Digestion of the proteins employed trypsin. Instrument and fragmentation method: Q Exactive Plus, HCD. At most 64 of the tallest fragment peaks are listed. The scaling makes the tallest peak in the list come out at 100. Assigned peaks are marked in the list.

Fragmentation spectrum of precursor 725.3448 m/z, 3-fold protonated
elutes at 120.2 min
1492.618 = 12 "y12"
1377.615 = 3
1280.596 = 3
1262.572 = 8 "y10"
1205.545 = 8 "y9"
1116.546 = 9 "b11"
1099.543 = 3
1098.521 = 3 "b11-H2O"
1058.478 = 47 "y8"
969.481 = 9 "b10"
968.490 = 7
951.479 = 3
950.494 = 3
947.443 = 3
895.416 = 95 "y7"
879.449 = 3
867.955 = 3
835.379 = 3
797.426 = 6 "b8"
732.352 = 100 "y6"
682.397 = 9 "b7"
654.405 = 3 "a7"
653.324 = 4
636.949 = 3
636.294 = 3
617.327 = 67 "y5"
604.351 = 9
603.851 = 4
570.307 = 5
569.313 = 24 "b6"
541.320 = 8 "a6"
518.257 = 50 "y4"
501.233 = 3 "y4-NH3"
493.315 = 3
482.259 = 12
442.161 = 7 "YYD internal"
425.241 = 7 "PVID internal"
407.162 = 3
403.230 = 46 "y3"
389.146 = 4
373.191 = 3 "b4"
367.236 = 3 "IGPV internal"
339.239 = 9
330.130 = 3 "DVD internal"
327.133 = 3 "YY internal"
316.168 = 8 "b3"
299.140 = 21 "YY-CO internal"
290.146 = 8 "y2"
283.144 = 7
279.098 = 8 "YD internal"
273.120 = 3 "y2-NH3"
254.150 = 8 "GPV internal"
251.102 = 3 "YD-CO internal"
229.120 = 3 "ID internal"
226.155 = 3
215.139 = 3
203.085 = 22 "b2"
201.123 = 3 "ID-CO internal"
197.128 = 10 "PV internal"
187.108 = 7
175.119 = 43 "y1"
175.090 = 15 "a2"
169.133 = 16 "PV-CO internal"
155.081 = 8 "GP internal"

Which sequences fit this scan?
MAIGPVIDN(+0.98)GFYYDVDLDR - 98%

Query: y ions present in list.
y1, y2, y3, y4, y5, y6, y7, y8, y9, y10 and y12.

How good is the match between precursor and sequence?
+4.0 ppm, based on a calculated m/z of 725.3419.